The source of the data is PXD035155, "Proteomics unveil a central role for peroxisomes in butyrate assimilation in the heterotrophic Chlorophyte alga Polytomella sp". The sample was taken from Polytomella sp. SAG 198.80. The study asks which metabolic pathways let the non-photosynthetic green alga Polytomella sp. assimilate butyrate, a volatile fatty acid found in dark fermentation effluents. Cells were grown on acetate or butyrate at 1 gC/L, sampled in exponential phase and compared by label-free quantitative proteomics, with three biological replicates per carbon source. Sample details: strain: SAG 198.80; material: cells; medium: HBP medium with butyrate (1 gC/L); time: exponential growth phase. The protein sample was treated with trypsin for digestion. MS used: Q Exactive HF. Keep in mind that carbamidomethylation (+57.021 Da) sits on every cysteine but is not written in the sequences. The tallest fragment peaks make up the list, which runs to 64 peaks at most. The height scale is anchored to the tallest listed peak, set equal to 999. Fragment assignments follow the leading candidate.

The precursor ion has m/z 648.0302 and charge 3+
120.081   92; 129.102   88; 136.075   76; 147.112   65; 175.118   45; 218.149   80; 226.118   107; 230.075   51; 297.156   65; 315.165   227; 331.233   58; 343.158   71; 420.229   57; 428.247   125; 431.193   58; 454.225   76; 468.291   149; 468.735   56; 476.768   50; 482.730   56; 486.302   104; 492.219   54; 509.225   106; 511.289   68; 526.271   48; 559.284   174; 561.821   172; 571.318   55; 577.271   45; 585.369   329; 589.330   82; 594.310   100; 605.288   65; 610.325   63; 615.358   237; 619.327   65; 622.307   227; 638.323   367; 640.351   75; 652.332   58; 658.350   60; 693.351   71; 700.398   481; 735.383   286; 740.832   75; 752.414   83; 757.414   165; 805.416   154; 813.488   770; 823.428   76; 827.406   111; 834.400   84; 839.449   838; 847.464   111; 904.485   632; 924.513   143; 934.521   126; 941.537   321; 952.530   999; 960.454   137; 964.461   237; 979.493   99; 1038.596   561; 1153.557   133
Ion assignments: 813.488 = y7; 904.485 = b8; 1038.596 = y9; 700.398 = y6; 585.369 = y5; 941.537 = y8; 757.414 = b7; 468.291 = y4-18; 924.513 = y8-17; 486.302 = y4; 120.081 = immonium F; 589.330 = b5; 454.225 = internal PQLD; 511.289 = y9-17^2; 431.193 = internal DPAF; 571.318 = b5-18; 175.118 = y1
What it could be:
1) VFVKDPAFPQLDVITPR	0.99
Elemental formula: C92H144N22O24
Monoisotopic mass: 1941.0724 Da
Error: -1.9 ppm
Intensity explained: 38%
Backbone bonds with an ion: 9 of 16
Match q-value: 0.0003
Protein: ER membrane protein complex subunit 4 (PPAR00522_LOCUS15781, A0A7S0YL83)
Position in protein: 108-124
Order not shown by the fragments: V1-D5, P6-A7, I14-P16